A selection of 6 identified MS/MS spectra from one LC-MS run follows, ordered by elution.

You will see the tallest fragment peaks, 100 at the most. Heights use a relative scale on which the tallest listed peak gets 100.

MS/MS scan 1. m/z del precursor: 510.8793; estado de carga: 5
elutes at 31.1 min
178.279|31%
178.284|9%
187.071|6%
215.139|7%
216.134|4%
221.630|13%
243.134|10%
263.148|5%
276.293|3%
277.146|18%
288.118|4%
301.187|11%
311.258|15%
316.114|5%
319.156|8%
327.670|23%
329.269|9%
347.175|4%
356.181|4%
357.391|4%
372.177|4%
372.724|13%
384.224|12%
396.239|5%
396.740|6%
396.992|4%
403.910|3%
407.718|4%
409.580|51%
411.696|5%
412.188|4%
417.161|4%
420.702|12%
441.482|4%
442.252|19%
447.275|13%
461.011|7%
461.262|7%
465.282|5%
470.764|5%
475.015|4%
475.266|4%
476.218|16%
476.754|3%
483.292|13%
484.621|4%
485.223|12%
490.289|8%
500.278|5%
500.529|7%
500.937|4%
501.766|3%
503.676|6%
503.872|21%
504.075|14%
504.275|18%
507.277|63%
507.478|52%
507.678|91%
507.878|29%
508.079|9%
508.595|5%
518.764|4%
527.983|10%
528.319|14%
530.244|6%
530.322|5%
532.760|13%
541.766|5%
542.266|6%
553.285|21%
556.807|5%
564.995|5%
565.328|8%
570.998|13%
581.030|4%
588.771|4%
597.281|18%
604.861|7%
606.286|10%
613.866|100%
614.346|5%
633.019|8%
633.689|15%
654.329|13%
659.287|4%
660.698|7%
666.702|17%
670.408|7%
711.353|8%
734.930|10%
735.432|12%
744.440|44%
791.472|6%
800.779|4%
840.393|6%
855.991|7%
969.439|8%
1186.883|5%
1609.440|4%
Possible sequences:
1) GRNPQTGEEIEIPASKVPAFKPGK - 90%
Precursor error: -0.0 ppm | From protein: DNA-binding protein HU 1 (hbs, P08821) | Residues the ladder does not order: G1-Q5, P13-V17, P18-K21, P22-K24
Ion assignments: y3 = 301.187, y7 = 744.440, y7++ = 372.724, y12++ = 613.866, y12+++ = 409.580, y13++ = 670.408, y13+++ = 447.275, y14++ = 734.930, y14+++ = 490.289, y15++ = 791.472, y15+++ = 527.983, y16++ = 855.991, y16+++ = 570.998, y18+++ = 633.019, y19+++ = 666.702, b5 = 553.285, b5++ = 277.146, b6 = 654.329, b6++ = 327.670, b7 = 711.353, b7++ = 356.181, b8 = 840.393, b8++ = 420.702, b9 = 969.439, b9++ = 485.223, b10++ = 541.766, b11++ = 606.286, y12-H2O++ = 604.861, b6-NH3++ = 319.156, b7-H2O++ = 347.175, b8-H2O++ = 411.696, b8-NH3++ = 412.188, b9-H2O++ = 476.218, b10-H2O++ = 532.760, b11-H2O++ = 597.281, precursor-H2O^5 = 507.277, precursor-NH3^5 = 507.478, internal GE = 187.071, internal EI-CO = 215.139, internal SK = 216.134, internal EI = 243.134, internal TGE = 288.118, internal GEE = 316.114, internal EEI = 372.177, internal PASK = 384.224, internal TGEE = 417.161, internal PASKV = 483.292, precursor-NH3^5 M+1 = 507.678, precursor-NH3^5 M+2 = 507.878, precursor-NH3^5 M+3 = 508.079, y15+++ M+1 = 528.319, b10++ M+1 = 542.266, y14++ M+1 = 735.432

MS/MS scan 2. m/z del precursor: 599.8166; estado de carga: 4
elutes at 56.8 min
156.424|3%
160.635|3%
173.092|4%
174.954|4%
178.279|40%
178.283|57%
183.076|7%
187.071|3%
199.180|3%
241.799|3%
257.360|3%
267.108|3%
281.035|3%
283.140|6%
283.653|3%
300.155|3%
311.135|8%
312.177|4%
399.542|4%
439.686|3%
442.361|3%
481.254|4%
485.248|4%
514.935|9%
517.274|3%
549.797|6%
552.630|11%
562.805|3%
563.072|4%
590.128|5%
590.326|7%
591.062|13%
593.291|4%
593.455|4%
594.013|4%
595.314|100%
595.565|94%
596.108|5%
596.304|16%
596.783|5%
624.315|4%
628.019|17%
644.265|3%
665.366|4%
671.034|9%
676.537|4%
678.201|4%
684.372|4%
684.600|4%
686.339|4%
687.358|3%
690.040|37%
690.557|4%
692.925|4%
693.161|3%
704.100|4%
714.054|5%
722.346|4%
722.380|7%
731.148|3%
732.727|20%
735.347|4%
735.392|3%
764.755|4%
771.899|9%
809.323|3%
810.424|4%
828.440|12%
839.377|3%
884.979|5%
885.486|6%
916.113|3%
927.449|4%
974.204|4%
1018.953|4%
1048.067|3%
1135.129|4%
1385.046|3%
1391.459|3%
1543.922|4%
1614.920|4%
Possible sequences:
1) EAGAGELLLTHLPHFGVHDNLR - 99%
Precursor error: -1.0 ppm | From protein: Probable metallo-hydrolase YhfI (yhfI, O07607) | Residues the ladder does not order: E1-A2, G3-A4, H11-L12, P13-F15, G16-H18, D19-R22
Ion assignments: y4 = 517.274, y7 = 810.424, y10++ = 596.304, y12+++ = 481.254, y13++ = 771.899, y13+++ = 514.935, y14++ = 828.440, y14+++ = 552.630, y15++ = 884.979, y15+++ = 590.326, y16+++ = 628.019, y17+++ = 671.034, y18+++ = 690.040, y20+++ = 732.727, y20++++ = 549.797, y6-H2O = 735.392, b2-H2O = 183.076, b4-H2O = 311.135, a2 = 173.092, precursor-H2O++++ = 595.314, precursor-NH3++++ = 595.565, internal GE = 187.071, internal GEL = 300.155, y15++ M+1 = 885.486

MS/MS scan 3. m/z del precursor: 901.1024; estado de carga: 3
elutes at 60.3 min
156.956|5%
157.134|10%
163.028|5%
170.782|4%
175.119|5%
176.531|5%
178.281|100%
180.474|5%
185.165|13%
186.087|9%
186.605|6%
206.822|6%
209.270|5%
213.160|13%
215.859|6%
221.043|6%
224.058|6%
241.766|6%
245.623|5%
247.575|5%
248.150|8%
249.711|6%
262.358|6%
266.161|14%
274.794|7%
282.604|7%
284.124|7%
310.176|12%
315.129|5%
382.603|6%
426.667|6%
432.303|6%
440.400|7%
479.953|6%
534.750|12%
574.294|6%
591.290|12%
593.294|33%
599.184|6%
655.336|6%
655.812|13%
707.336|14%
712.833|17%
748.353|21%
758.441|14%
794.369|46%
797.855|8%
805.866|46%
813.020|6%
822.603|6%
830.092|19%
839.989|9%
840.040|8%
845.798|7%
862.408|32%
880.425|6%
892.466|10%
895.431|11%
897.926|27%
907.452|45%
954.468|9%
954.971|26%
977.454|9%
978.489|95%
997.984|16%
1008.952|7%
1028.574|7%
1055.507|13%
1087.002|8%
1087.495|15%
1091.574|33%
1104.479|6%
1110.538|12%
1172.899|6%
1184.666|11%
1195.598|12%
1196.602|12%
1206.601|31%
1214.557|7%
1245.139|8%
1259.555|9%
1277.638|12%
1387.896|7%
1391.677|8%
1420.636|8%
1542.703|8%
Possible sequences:
1) HKPWADDFLAENADIAISNPADYK - 99%
Precursor error: +1.2 ppm | From protein: tRNA (guanine-N(7)-)-methyltransferase (trmB, O34522) | Residues the ladder does not order: H1-K2, P3-L9, P20-D22, Y23-K24
Ion assignments: y2 = 310.176, y5 = 593.294, y6 = 707.336, y7 = 794.369, y8 = 907.452, y9 = 978.489, y10 = 1091.574, y11 = 1206.601, y12 = 1277.638, y13 = 1391.677, b2 = 266.161, b9 = 1110.538, b10++ = 591.290, b11++ = 655.812, b12++ = 712.833, b13++ = 748.353, b14++ = 805.866, b15++ = 862.408, b16++ = 897.926, b17++ = 954.468, b18++ = 997.984, b2-H2O = 248.150, precursor-NH3+++ = 895.431, internal NA = 186.087, internal PAD = 284.124, internal AEN = 315.129

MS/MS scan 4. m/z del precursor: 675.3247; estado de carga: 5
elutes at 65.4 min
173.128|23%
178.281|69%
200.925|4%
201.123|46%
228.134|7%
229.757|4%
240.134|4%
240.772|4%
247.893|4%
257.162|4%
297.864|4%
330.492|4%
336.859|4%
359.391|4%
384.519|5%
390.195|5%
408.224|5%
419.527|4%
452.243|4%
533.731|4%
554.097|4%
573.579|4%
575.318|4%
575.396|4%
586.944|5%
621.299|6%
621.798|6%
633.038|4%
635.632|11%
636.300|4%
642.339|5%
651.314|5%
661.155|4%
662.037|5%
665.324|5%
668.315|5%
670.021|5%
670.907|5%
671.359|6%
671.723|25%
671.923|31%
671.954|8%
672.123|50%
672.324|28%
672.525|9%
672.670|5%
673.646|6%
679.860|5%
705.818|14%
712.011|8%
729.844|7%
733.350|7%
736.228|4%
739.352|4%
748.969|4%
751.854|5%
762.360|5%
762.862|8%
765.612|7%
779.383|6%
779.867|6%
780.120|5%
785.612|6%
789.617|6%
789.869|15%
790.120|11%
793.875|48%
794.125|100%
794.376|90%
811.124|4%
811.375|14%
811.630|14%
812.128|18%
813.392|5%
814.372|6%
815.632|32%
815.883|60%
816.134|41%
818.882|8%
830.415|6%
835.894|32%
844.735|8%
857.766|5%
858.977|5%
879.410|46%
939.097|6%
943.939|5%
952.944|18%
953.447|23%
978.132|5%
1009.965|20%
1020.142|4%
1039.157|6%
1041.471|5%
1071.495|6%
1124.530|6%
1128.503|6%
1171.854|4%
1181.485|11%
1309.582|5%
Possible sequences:
1) LSGGGAVYHDLGNLNFSFITKDDGDSFHNFK - 99%
Precursor error: +0.7 ppm | From protein: Lipoate-protein ligase LplJ (lplJ, O07608) | Residues the ladder does not order: L1-S2, G5-N13, D23-D25, S26-H28, N29-K31
Ion assignments: y3 = 408.224, y6 = 779.383, y6++ = 390.195, y9++ = 533.731, y10 = 1181.485, y11 = 1309.582, y12++ = 705.818, y13++ = 762.360, y14++ = 835.894, y15++ = 879.410, y16++ = 952.944, y16+++ = 635.632, y17++ = 1009.965, y17+++ = 673.646, y27+++ = 1020.142, y28+++ = 1039.157, b2 = 201.123, b13++ = 621.299, y16-H2O++ = 943.939, b3-H2O = 240.134, a2 = 173.128, precursor-H2O^5 = 671.723, precursor-NH3^5 = 671.923, internal GAV = 228.134, b13++ M+1 = 621.798, precursor-NH3^5 M+1 = 672.123, precursor-NH3^5 M+2 = 672.324, precursor-NH3^5 M+3 = 672.525, y13++ M+1 = 762.862, y16++ M+1 = 953.447

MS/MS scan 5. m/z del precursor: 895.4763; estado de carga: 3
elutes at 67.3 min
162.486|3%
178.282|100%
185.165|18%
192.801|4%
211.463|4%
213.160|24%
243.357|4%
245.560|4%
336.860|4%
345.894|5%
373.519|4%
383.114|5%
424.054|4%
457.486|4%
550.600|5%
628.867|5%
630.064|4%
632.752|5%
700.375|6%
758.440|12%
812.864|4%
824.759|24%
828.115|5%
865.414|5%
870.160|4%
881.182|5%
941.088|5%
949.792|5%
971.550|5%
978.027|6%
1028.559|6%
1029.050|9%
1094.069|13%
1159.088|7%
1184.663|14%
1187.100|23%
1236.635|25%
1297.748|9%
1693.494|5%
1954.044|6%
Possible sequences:
1) VIVGEMTDDSLNIIGVGNVPSEGLKK - 90%
Precursor error: -1.2 ppm | From protein: Cell division protein FtsA (ftsA, P28264) | Residues the ladder does not order: V1-I2, G4-E5, M6-T7, D8-I13, G15-G17, N18-V19, P20-K26
Ion assignments: y7 = 758.440, y9 = 971.550, y12 = 1184.663, y13 = 1297.748, y19++ = 978.027, y21++ = 1094.069, y23++ = 1187.100, y24++ = 1236.635, y24+++ = 824.759, b2 = 213.160, a2 = 185.165

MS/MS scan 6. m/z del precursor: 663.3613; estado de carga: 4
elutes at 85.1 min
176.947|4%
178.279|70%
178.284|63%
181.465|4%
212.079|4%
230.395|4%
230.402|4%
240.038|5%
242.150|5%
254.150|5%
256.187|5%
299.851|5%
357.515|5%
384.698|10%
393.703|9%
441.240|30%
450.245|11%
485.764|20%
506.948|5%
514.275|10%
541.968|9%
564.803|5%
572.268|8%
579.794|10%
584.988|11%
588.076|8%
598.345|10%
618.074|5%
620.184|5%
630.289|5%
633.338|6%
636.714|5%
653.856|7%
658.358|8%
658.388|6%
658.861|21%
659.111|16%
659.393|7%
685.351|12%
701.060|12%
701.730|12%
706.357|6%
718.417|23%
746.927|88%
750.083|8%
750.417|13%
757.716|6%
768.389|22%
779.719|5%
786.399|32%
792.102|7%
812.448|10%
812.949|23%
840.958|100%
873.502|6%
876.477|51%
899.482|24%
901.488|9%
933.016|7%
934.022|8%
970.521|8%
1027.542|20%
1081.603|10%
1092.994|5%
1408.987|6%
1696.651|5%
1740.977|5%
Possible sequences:
1) KGEADAITIAGMGGALIAHILEAGKDK - 90%
Precursor error: +0.0 ppm | Residues the ladder does not order: K1-A6, G14-I17, A18-H19, I20-K27
Ion assignments: y8 = 873.502, y10 = 1081.603, y14++ = 718.417, y15++ = 746.927, y16++ = 812.448, y16+++ = 541.968, y17++ = 840.958, y18++ = 876.477, y19++ = 933.016, b6 = 572.268, b7 = 685.351, b8 = 786.399, b8++ = 393.703, b9 = 899.482, b9++ = 450.245, b10 = 970.521, b10++ = 485.764, b11 = 1027.542, b11++ = 514.275, b12++ = 579.794, b8-H2O = 768.389, b8-H2O++ = 384.698, b9-H2O++ = 441.240, precursor-H2O++++ = 658.861, precursor-NH3++++ = 659.111, internal IAG = 242.150

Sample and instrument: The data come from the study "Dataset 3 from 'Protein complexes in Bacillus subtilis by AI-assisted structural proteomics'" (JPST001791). The sample analysed here came from Bacillus subtilis subsp. subtilis str. 168. Sample details: strain: 168; material: cells, soluble proteome; treatment: in-cell crosslinking with DSSO; extract: crosslinked peptides enriched by cation exchange and size exclusion chromatography. Enzyme: trypsin. Mass spectrometer used: Orbitrap Fusion Lumos.